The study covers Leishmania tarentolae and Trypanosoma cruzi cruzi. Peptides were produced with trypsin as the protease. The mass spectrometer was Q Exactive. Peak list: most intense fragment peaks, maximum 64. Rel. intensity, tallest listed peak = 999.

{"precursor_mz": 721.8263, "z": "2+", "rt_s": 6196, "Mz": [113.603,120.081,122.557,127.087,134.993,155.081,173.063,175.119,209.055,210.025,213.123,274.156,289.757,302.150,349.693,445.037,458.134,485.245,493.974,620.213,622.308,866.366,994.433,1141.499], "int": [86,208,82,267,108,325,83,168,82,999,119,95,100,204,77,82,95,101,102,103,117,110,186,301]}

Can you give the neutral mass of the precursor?
1441.638 Da, i.e. (m/z − 1.00728) × 2.

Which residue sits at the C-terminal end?
Residue: arginine (R).

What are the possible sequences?
GPFFQEDHYFR
Estimated probability: 0.99

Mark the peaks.
b2 (155.081), y8 (1141.499), a2 (127.087), Imm-F (120.081), b3 (302.150), y7 (994.433), y1 (175.119), y4 (622.308), y6 (866.366), y3 (485.245), a3 (274.156)

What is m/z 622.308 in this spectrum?
Peak at m/z 622.308, assigned y4: the last 4 residues (HYFR), charge 1+.

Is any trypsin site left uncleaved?
None were missed.